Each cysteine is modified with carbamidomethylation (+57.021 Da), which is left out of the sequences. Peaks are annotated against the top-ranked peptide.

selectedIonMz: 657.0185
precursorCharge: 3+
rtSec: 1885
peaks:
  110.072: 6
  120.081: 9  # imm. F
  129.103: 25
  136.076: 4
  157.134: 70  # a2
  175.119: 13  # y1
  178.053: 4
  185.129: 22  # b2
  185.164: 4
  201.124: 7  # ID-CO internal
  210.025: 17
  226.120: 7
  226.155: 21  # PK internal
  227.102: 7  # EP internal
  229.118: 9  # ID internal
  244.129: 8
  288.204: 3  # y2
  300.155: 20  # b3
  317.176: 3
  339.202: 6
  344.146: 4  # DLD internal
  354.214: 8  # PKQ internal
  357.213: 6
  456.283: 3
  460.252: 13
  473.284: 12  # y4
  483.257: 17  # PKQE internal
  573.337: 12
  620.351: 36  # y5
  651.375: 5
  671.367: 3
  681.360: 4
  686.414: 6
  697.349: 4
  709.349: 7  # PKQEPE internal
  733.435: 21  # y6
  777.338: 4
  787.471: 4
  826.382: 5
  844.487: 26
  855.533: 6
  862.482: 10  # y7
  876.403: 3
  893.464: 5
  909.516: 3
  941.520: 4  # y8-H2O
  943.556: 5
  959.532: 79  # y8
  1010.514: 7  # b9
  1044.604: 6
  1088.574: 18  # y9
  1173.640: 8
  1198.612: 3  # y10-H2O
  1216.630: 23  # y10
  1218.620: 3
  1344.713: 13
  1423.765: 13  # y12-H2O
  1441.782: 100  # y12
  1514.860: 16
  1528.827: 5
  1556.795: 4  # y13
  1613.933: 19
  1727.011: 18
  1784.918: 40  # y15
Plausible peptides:
- AIDLDPKQEPEIFNAIR | 99%
Modifications: none; Formula: C88H141N23O28; Monoisotopic mass: 1968.0316 Da; Precursor mass error: +1.0 ppm; Matched intensity: 67%; Bonds covered: 13 of 16; Protein match: phosphoenolpyruvate carboxykinase (ATP) (ACA1_231010, L8H852); Species: Acanthamoeba castellanii; Measured neutral mass: 1968.034 Da; Order taken from the database: A1-I2, P6-K7, N14-A15

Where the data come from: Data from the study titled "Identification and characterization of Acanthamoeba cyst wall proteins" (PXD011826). The sample derives from Acanthamoeba castellanii str. Neff. The sample: strain: Neff; material: purified mature cyst walls. Digestion protease: trypsin.